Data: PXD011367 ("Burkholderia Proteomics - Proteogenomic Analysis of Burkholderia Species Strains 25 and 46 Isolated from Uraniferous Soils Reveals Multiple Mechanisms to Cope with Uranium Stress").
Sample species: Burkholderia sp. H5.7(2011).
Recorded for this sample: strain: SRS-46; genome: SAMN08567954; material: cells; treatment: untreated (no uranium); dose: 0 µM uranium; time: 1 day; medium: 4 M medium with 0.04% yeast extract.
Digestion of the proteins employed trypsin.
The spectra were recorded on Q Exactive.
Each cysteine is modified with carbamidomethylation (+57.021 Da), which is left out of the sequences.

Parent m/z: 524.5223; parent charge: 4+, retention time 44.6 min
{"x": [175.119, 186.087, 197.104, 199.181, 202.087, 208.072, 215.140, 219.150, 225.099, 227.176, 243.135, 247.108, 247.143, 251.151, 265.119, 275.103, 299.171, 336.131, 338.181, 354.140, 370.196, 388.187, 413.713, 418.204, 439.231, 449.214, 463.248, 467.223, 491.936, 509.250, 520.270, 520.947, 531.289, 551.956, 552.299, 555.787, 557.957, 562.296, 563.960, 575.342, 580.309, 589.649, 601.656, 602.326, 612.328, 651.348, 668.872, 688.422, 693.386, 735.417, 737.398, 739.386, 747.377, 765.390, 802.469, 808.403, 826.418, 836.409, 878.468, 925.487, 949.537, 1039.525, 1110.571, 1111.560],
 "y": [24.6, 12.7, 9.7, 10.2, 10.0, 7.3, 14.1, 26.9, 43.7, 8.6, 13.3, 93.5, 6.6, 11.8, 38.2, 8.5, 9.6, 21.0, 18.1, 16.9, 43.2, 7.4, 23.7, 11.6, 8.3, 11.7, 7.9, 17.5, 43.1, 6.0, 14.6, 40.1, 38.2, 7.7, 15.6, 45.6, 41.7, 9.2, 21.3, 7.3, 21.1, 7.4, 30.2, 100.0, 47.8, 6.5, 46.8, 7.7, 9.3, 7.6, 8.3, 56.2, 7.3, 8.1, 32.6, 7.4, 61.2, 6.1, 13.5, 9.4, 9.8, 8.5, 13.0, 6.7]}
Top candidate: EYLESHLIANVSHALNER
Reliability: 99%
Mods: none; Elemental formula: C91H143N27O30; Monoisotopic mass: 2094.0494 Da; Matched intensity: 71%; Backbone bonds with an ion: 15 of 17; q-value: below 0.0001
Ion assignments: 175.119: y1 | 186.087: internal AN | 197.104: internal SH-CO | 199.181: internal LI-CO | 215.140: internal LE-CO | 225.099: internal SH | 227.176: internal LI | 243.135: internal LE | 251.151: internal HL | 265.119: a2 | 275.103: b2-H2O | 299.171: internal IAN | 336.131: internal ESH-H2O | 338.181: internal SHL | 354.140: internal ESH | 370.196: y6²⁺ | 388.187: b3-H2O | 413.713: y7²⁺ | 418.204: y3 | 463.248: y8²⁺ | 467.223: internal LESH | 491.936: y13³⁺ | 520.270: y9²⁺ | 520.947: y14³⁺ | 531.289: y4 | 555.787: y10²⁺ | 563.960: y15³⁺ | 601.656: y16³⁺ | 602.326: y5 | 612.328: y11²⁺ | 668.872: y12²⁺ | 737.398: y13²⁺ | 739.386: y6 | 747.377: b13²⁺ | 808.403: y7-H2O | 826.418: y7 | 925.487: y8 | 1039.525: y9 | 1110.571: y10